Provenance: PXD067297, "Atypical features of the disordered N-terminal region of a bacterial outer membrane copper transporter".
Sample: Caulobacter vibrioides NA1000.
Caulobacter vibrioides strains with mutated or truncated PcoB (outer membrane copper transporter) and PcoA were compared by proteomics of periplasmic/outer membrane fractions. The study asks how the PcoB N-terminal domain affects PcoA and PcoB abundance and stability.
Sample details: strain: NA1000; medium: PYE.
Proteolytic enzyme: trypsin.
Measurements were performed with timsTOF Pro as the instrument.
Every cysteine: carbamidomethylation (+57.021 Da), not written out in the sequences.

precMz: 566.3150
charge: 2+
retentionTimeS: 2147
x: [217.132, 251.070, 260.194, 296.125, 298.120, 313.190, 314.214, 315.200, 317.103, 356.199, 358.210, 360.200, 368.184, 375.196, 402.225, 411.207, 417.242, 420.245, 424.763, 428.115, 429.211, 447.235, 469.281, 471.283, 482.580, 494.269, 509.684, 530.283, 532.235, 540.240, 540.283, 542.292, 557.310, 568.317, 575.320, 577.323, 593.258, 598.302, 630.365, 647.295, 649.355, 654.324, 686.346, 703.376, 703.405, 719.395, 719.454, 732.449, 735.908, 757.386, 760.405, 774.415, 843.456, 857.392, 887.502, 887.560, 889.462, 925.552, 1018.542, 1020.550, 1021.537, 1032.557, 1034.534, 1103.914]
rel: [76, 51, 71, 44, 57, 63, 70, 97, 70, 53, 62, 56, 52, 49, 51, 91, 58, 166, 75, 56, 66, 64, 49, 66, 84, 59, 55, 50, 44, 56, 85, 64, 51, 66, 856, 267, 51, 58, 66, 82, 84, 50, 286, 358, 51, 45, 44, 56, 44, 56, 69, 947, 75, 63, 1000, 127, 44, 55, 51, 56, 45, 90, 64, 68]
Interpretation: LMLAQPSMIK
Confidence: confident, 99%
Alternative assignments: none
Modifications: none
Molecular formula: C50H90N12O13S2
Monoisotopic mass: 1130.6192 Da
Error: -3.3 ppm
Backbone bonds with an ion: 6 of 9
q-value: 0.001
From protein: Spx/MgsR-related protein (CCNA_01714, A0A0H3CA40)
Location: 82-91
Species: Caulobacter vibrioides
Neutral mass: 1130.615 Da
Labelled peaks: {"y8": 887.502, "y7": 774.415, "y5": 575.320, "y6": 703.376, "y6-NH3": 686.346, "b5-NH3": 540.283, "y2": 260.194, "b3": 358.210, "y7-NH3": 757.386, "b5": 557.310, "y9": 1018.542}